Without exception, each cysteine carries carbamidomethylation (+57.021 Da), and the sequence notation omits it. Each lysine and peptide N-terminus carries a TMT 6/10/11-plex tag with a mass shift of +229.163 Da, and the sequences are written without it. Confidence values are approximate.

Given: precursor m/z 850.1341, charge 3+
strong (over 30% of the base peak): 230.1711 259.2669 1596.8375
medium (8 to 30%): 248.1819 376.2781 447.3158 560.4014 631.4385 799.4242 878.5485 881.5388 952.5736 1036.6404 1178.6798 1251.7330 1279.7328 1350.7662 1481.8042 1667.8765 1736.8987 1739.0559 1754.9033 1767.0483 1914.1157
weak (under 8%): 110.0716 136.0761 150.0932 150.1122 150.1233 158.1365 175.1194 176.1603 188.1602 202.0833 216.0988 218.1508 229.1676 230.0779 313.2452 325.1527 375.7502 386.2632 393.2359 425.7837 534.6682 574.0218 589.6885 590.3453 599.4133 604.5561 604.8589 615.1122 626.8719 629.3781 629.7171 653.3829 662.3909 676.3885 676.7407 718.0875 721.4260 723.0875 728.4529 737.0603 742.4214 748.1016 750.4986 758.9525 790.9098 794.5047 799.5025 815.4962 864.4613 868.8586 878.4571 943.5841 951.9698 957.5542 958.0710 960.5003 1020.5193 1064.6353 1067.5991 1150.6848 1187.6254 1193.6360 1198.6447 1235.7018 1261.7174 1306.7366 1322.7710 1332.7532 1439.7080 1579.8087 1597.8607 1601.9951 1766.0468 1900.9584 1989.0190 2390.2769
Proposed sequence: YKQWNTAMDASYAIAK (0.99)
PTMs: only the fixed ones
Precursor mass error: +1.6 ppm
Share of listed intensity explained: 54%
Cleavages seen: 15 of 15
Precursor neutral mass: 2547.380 Da
Residues the ladder does not order: none
Fragment annotation: 136.0761: imm(Y) | 216.0988: NT internal | 230.1711: whole tag | 375.7502: b2(2+) | 376.2781: y1 | 393.2359: b1 | 447.3158: y2 | 560.4014: y3 | 631.4385: y4 | 750.4986: b2 | 794.5047: y5 | 878.5485: b3 | 881.5388: y6 | 952.5736: y7 | 1036.6404: a4 | 1064.6353: b4 | 1067.5991: y8 | 1150.6848: a5 | 1178.6798: b5 | 1198.6447: y9 | 1251.7330: a6 | 1261.7174: b6-H2O | 1279.7328: b6 | 1322.7710: a7 | 1332.7532: b7-H2O | 1350.7662: b7 | 1481.8042: b8 | 1579.8087: b9-NH3 | 1596.8375: b9 | 1667.8765: b10 | 1736.8987: b11-H2O | 1754.9033: b11 | 1900.9584: b12-NH3 | 1989.0190: b13

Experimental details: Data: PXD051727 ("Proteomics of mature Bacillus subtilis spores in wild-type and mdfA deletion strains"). The sample analysed here came from Bacillus subtilis PY79. The sample: strain: PY79; material: mature spores; extract: high pH reversed-phase peptide fraction; fraction: 7. Proteins were cut into peptides with trypsin. Data were collected on Orbitrap Fusion.